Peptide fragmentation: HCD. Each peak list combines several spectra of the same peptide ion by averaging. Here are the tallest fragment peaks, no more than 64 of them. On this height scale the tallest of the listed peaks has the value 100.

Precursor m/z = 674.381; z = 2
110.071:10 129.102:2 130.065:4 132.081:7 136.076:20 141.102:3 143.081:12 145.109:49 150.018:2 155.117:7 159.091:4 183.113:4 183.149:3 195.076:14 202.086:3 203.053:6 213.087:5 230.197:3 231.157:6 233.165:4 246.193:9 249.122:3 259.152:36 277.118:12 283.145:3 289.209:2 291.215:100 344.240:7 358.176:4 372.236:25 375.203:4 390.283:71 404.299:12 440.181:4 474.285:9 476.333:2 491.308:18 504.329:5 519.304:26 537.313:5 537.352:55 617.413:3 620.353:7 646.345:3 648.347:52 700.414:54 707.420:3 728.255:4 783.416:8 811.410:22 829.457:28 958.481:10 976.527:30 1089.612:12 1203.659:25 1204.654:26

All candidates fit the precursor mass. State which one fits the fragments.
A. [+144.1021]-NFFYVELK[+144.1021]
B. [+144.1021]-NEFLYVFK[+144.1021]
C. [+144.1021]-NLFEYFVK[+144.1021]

Best fit: C
Matches among the b and y ions: 4 for A, 7 for B and 13 for C.

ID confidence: 99%
Fragment assignments:
- immonium Y, 136.076
- whole tag, 145.109
- a1, 231.157
- int FE-28, 249.122
- b1, 259.152
- int FE, 277.118
- y1, 291.215
- a2, 344.240
- b2, 372.236
- y2, 390.283
- int FEY, 440.181
- a3, 491.308
- b3, 519.304
- y3, 537.352
- a4, 620.353
- b4, 648.347
- y4, 700.414
- a5, 783.416
- b5, 811.410
- y5, 829.457
- b6, 958.481
- y6, 976.527
- y7, 1089.612